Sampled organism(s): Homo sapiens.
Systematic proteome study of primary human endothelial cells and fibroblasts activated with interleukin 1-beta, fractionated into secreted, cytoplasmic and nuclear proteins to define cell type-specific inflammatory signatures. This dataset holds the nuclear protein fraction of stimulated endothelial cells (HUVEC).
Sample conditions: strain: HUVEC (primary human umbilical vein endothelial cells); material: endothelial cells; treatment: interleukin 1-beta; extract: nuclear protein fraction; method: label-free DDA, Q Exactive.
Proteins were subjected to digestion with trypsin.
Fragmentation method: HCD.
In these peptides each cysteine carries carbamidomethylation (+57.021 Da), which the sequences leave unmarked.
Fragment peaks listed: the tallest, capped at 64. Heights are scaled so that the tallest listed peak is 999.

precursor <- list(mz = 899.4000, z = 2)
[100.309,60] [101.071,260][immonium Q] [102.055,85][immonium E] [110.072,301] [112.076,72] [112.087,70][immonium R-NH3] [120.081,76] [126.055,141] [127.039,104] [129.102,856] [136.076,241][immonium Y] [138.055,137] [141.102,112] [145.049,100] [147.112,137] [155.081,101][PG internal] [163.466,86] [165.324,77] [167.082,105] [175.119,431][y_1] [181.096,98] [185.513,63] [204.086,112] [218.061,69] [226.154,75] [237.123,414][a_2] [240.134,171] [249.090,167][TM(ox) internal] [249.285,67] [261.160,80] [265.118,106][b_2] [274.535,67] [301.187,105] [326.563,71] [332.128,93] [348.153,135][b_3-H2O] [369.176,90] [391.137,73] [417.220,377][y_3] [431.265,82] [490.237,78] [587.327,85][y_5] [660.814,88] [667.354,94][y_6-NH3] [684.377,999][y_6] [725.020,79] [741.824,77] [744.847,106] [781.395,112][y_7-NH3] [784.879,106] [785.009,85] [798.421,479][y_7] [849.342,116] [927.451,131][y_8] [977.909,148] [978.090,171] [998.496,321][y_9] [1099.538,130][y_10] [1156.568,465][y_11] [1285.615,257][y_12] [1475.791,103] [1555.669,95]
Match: TYTM(ox)EGTAENPGINQR 0.90
Modified residues: oxidation on M4
Calculated mass: 1796.7999 Da
Precursor mass error: -8.0 ppm
Intensity explained: 53%
Bond coverage: 11 of 15
Protein match: Kinesin-like protein KIFC3 (KIFC3, Q9BVG8)
Position in protein: 535-550
Precursor neutral mass: 1796.785 Da